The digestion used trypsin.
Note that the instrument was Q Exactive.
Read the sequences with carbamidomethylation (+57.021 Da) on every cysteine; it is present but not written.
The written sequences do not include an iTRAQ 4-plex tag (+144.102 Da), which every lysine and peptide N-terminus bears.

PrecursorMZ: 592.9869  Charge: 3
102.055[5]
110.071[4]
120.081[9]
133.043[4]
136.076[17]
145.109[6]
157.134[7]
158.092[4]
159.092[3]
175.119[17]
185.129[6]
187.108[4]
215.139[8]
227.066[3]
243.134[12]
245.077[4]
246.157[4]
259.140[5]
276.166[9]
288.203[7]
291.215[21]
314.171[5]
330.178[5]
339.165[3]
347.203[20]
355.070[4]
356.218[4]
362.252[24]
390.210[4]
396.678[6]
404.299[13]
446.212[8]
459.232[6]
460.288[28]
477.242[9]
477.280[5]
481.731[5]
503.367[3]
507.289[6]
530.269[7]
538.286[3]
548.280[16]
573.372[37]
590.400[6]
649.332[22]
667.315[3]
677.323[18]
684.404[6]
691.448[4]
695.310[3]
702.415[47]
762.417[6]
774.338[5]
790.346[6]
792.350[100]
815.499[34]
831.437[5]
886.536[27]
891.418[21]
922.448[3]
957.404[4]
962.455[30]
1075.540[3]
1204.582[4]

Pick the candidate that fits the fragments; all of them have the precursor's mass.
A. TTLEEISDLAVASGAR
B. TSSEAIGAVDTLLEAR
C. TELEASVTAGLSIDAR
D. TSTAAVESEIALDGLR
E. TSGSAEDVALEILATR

Answer: E

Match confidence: 99%
Fragment matches: 792.35: b7; 702.42: y6; 573.37: y5; 815.50: y7; 962.46: b9; 460.29: y4; 886.54: y8; 649.33: a6; 891.42: b8; 347.20: y3; 677.32: b6; 175.12: y1; 548.28: b5; 243.13: internal LE; 477.24: b4; 276.17: y2; 215.14: internal LE-CO; 530.27: b5-H2O; 157.13: internal AL-CO; 185.13: internal AL; 459.23: b4-H2O; 145.11: cleaved tag; 684.40: y6-H2O; 259.14: y2-NH3; 774.34: b7-H2O; 330.18: y3-NH3; 314.17: internal ALE; 102.06: Imm-E; 245.08: internal ED; 390.21: b3; 1204.58: b11; 356.22: internal LEI; 246.16: b1; 158.09: y1-NH3; 227.07: internal ED-H2O; 1075.54: b10